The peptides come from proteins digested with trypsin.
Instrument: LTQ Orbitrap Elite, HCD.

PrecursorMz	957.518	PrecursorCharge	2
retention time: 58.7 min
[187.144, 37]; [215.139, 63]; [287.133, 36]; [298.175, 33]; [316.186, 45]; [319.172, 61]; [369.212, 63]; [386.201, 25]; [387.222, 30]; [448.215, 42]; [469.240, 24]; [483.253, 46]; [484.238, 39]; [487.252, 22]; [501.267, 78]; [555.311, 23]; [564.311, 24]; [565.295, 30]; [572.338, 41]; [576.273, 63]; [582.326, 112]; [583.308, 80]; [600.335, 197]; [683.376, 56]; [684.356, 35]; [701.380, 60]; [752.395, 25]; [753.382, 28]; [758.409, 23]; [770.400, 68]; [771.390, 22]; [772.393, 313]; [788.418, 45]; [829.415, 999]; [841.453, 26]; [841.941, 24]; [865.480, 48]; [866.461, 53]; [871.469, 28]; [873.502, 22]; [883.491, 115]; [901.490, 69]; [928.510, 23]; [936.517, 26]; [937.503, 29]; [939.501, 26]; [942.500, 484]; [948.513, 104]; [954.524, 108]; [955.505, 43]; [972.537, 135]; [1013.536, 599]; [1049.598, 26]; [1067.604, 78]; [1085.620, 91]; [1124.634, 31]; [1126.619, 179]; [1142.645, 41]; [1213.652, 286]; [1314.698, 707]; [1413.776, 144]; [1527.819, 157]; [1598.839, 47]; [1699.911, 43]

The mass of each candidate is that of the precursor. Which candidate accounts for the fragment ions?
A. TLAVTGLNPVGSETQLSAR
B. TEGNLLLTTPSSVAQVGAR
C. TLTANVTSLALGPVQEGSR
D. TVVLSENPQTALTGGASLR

Choose C, TLTANVTSLALGPVQEGSR.

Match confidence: high, 99%
Fragment assignments: 187.144 is a2, 215.139 is b2, 287.133 is internal TAN, 298.175 is b3-H2O, 316.186 is b3, 319.172 is y3, 369.212 is b4-H2O, 386.201 is internal TANV, 387.222 is b4, 448.215 is y4, 483.253 is b5-H2O, 484.238 is b5-NH3, 501.267 is b5, 572.338 is a6, 576.273 is y5, 582.326 is b6-H2O, 583.308 is b6-NH3, 600.335 is b6, 683.376 is b7-H2O, 684.356 is b7-NH3, 701.380 is b7, 770.400 is b8-H2O, 771.390 is b8-NH3, 772.393 is y7, 788.418 is b8, 829.415 is y8, 841.453 is y17-H2O++, 841.941 is y17-NH3++, 873.502 is a9, 883.491 is b9-H2O, 901.490 is b9, 942.500 is y9, 948.513 is parent-H2O++, 954.524 is b10-H2O, 955.505 is b10-NH3, 972.537 is b10, 1013.536 is y10, 1067.604 is b11-H2O, 1085.620 is b11, 1124.634 is b12-H2O, 1126.619 is y11, 1142.645 is b12, 1213.652 is y12, 1314.698 is y13, 1413.776 is y14, 1527.819 is y15, 1598.839 is y16, 1699.911 is y17